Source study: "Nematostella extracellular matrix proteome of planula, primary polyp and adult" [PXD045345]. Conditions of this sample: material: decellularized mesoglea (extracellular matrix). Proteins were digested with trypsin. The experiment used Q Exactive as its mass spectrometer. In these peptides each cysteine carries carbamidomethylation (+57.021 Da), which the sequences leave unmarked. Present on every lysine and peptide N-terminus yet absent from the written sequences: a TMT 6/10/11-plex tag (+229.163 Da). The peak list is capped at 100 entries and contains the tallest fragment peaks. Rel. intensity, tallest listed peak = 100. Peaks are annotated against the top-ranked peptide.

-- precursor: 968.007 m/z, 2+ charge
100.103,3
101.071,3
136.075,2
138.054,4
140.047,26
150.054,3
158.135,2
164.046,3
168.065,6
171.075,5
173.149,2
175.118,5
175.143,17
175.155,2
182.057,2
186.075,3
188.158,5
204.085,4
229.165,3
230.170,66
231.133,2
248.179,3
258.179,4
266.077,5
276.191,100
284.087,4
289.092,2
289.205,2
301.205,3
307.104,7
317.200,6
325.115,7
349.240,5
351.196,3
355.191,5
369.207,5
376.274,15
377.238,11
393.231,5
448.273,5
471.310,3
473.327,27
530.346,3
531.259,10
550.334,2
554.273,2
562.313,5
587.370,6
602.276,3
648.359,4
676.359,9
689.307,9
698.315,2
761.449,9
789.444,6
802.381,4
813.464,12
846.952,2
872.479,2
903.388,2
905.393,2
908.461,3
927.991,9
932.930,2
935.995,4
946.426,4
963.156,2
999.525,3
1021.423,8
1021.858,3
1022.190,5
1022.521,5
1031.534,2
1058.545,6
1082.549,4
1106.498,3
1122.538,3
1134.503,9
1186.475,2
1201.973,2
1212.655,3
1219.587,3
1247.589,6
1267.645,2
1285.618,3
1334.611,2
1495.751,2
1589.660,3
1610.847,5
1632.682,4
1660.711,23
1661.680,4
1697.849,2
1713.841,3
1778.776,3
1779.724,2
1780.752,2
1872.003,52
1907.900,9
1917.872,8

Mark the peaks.
376.27 y1, 473.33 y2, 587.37 y3, 813.46 y5, 999.53 y7, 377.24 b1, 448.27 b2, 562.31 b3, 676.36 b4, 789.44 b5, 1122.54 b8, 1219.59 b9, 872.48 b6-CH4SO, 1058.55 b8-CH4SO, 349.24 a1, 648.36 a4, 761.45 a5, 230.17 cleaved tag

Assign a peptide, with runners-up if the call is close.
FANNIM(ox)GEPENPK (99%)